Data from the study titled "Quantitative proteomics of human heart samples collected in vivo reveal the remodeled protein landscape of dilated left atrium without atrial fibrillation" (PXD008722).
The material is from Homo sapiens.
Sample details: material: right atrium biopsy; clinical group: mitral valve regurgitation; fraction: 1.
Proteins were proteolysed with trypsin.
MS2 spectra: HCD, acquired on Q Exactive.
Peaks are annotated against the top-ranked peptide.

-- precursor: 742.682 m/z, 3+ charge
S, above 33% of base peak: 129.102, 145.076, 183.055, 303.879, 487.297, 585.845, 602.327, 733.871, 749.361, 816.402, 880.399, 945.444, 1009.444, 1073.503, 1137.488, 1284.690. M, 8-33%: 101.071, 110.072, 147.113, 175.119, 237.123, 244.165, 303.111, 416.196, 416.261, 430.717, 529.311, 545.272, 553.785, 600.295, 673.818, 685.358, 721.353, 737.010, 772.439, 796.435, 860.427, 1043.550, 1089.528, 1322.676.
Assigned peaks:
101.071 imm Q
175.119 y1
416.261 y3
430.717 b7²⁺
487.297 y4
545.272 b9²⁺
600.295 b10-H2O²⁺
602.327 y5
673.818 b11²⁺
685.358 y6-CH4SO
737.010 parent-NH3³⁺
749.361 y6
816.402 y7-CH4SO
860.427 b7
880.399 y7
945.444 y8-CH4SO
1009.444 y8
1073.503 y9-CH4SO
1089.528 b9
1137.488 y9
Interpretation: KEREM[Oxidation]VATQQEMM[Oxidation]DAQLR
Certainty: 0.95
PTMs: oxidation on M5 and oxidation on M13; Chemical formula: C88H152N28O33S3; Protein match: NADH dehydrogenase [ubiquinone] 1 beta subcomplex subunit 7 (NDUFB7, P17568); Position in protein: 35-52; Organism: Homo sapiens; Order not shown by the fragments: K1-A7, T8-Q9, Q16-L17